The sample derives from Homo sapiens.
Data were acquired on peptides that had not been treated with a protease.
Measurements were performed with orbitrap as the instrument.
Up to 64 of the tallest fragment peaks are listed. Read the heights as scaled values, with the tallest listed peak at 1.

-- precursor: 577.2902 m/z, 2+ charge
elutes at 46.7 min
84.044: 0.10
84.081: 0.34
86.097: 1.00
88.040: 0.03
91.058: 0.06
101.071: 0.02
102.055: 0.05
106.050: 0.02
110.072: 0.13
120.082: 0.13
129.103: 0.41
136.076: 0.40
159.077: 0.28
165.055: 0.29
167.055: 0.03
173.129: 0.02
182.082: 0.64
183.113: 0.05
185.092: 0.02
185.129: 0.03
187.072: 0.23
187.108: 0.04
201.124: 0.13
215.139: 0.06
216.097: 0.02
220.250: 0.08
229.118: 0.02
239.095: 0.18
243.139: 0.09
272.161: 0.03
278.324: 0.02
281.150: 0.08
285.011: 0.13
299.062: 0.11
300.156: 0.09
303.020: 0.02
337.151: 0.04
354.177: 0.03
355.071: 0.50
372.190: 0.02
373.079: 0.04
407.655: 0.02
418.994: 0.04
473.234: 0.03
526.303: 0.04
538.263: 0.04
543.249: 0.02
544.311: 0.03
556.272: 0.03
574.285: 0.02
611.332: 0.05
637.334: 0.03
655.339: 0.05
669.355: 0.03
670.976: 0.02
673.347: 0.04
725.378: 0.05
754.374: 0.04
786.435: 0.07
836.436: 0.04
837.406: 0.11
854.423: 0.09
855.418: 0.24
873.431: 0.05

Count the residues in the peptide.
Length: 10 residues.

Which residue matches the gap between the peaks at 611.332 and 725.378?
Measured gap 114.046 versus residue mass 114.043: a match to asparagine (N).

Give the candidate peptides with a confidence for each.
DAIENKTTVY (prob. 99%)

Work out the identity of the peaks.
immonium E-H2O (84.044); immonium K-NH3 (84.081); immonium L/I (86.097); a1 (88.040); immonium E (102.055); immonium Y (136.076); a2 (159.077); TV-CO internal (173.129); y1 (182.082); TV-H2O internal (183.113); AI internal (185.129); b2 (187.072); TV internal (201.124); a3 (272.161); y2 (281.150); b3 (300.156); ENK-H2O internal (354.177); ENK internal (372.190); ENKT internal (473.234); b5 (543.249); y5 (611.332); y6 (725.378); b7-H2O (754.374); y7-NH3 (837.406); y7 (854.423); b8-H2O (855.418); b8 (873.431)

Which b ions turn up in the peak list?
b2, b3, b5 and b8.

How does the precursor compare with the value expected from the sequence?
Taking 577.2904 as the calculated m/z, the error equals -0.4 ppm.

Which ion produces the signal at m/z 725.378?
m/z 725.378 is identified as y6, representing the last 6 residues (NKTTVY), charge 1+.

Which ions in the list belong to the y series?
y1, y2, y5, y6 and y7.